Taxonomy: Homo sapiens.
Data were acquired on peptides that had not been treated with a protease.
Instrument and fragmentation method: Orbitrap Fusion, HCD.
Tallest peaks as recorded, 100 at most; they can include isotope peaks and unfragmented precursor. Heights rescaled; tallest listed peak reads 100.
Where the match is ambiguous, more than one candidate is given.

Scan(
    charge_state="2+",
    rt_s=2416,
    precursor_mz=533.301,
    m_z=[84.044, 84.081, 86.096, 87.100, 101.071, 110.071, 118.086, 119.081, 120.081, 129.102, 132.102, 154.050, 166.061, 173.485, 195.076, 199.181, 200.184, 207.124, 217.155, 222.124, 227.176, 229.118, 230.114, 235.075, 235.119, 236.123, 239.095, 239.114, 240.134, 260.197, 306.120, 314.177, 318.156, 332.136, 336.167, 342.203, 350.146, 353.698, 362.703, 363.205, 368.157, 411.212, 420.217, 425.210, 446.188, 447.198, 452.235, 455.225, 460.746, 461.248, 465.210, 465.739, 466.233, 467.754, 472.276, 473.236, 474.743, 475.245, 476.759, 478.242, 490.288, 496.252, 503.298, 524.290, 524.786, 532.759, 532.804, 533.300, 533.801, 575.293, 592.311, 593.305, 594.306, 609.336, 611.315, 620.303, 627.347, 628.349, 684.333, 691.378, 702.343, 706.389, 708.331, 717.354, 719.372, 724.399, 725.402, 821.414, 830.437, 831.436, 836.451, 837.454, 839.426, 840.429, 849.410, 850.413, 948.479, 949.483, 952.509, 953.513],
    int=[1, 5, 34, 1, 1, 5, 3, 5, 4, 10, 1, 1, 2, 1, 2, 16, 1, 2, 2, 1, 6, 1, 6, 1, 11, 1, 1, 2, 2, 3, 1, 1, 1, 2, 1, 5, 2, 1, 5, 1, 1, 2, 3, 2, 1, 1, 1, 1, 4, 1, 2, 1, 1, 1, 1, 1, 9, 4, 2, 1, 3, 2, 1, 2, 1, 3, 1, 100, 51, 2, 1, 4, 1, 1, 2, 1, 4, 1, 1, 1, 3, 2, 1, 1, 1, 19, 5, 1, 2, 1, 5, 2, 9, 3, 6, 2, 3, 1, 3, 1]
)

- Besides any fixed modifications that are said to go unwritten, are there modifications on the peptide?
  No reportable modification.

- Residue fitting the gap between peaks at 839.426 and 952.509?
  The gap is 113.083, which matches leucine or isoleucine (L/I), residue mass 113.084.

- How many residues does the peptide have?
  A total of 9 residues.

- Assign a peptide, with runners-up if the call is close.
  LLDPHTEKL, almost certain, 99%

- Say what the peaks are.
  - immonium E-H2O, 84.044
- immonium K-NH3, 84.081
- immonium L/I, 86.096
- immonium L/I isotope, 87.100
- immonium H, 110.071
- y1, 132.102
- a2, 199.181
- a2 isotope, 200.184
- int. PH-CO, 207.124
- b2, 227.176
- int. LD, 229.118
- int. PH, 235.119
- int. PH isotope, 236.123
- int. HT, 239.114
- y2, 260.197
- y5^2+, 314.177
- int. PHT-H2O, 318.156
- int. PHT, 336.167
- b3, 342.203
- int. DPH, 350.146
- y6-H2O^2+, 353.698
- y6^2+, 362.703
- y6^2+ isotope, 363.205
- int. HTE, 368.157
- y7-H2O^2+, 411.212
- y7^2+, 420.217
- int. PHTE, 465.210
- b8^2+, 467.754
- y4-H2O, 472.276
- y8^2+, 476.759
- y4, 490.288
- int. HTEK, 496.252
- prec-H2O^2+, 524.290
- prec^2+, 533.300
- prec^2+ isotope, 533.801
- int. PHTEK, 593.305
- int. PHTEK isotope, 594.306
- y5-H2O, 609.336
- y5, 627.347
- y5 isotope, 628.349
- y6-H2O, 706.389
- y6, 724.399
- y6 isotope, 725.402
- y7-H2O, 821.414
- y7, 839.426
- y7 isotope, 840.429
- y8, 952.509
- y8 isotope, 953.513
Probably mixed in: TQSEKQFVV, charge 2, m/z 533.28; its peaks: y1 118.086, y2 217.155, b2 230.114, b4 446.188, b6 702.343, y7 836.451, b7 849.410, b8 948.479